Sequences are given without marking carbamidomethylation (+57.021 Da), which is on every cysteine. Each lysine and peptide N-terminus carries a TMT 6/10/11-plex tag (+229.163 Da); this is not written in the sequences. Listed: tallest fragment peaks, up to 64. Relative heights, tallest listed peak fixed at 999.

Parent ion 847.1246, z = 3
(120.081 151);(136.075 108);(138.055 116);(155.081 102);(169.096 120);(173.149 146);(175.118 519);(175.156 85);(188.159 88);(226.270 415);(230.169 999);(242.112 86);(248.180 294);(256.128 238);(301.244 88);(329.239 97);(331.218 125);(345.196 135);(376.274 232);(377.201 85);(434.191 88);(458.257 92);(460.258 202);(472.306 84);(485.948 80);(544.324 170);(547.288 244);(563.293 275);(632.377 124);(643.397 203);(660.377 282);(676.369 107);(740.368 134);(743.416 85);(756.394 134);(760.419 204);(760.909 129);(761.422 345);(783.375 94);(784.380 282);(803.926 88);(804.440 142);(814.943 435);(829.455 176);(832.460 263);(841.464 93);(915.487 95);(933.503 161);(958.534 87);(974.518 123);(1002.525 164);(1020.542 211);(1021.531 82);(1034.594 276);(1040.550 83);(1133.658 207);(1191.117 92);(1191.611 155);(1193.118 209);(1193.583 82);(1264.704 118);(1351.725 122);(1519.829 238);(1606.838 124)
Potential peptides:
1. TESITATSPASMVGGKPGSFR: 0.99
Modifications: only the fixed ones | Chemical formula: C104[13C]8H185N27[15N]2O35S | Mass error: +0.1 ppm | Intensity explained: 57% | Bonds covered: 14 of 20 | Protein match: Insulin receptor substrate 1 (IRS1, P35568) | Organism: Homo sapiens | Precursor neutral mass: 2538.352 Da | Residues whose order the peaks leave open: P9-A10, G14-K16, P17-F20
Identified fragments:
(120.081 151) = immonium F;(136.075 108) = ?;(138.055 116) = ?;(155.081 102) = PG internal;(169.096 120) = PA internal;(173.149 146) = ?;(175.118 519) = y1+;(175.156 85) = ?;(188.159 88) = ?;(226.270 415) = ?;(230.169 999) = cleaved tag;(242.112 86) = PGS internal;(248.180 294) = ?;(256.128 238) = SPA internal;(301.244 88) = ?;(329.239 97) = ?;(331.218 125) = b1+;(345.196 135) = ?;(376.274 232) = ?;(377.201 85) = ?;(434.191 88) = ?;(458.257 92) = ?;(460.258 202) = b2+;(472.306 84) = GGK internal;(485.948 80) = ?;(544.324 170) = ?;(547.288 244) = b3+;(563.293 275) = y5+;(632.377 124) = a4+;(643.397 203) = ?;(660.377 282) = b4+;(676.369 107) = y11++;(740.368 134) = ?;(743.416 85) = b5-H2O+;(756.394 134) = ?;(760.419 204) = y13++;(760.909 129) = ?;(761.422 345) = b5+;(783.375 94) = ?;(784.380 282) = ?;(803.926 88) = y14++;(804.440 142) = ?;(814.943 435) = ?;(829.455 176) = ?;(832.460 263) = b6+;(841.464 93) = precursor-NH3+++;(915.487 95) = b7-H2O+;(933.503 161) = b7+;(958.534 87) = ?;(974.518 123) = ?;(1002.525 164) = b8-H2O+;(1020.542 211) = b8+;(1021.531 82) = ?;(1034.594 276) = y8+;(1040.550 83) = y19++;(1133.658 207) = y9+;(1191.117 92) = ?;(1191.611 155) = ?;(1193.118 209) = ?;(1193.583 82) = ?;(1264.704 118) = y10+;(1351.725 122) = y11+;(1519.829 238) = y13+;(1606.838 124) = y14+

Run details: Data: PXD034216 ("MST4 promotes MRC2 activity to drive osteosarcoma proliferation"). The sample comes from Homo sapiens. The sample: strain: SaOS-2; material: osteosarcoma cells; tmt mix: MST4 overexpression and empty vector control, three replicates each. Digestion protease: trypsin. The instrument was Orbitrap Fusion, and the fragmentation method was HCD.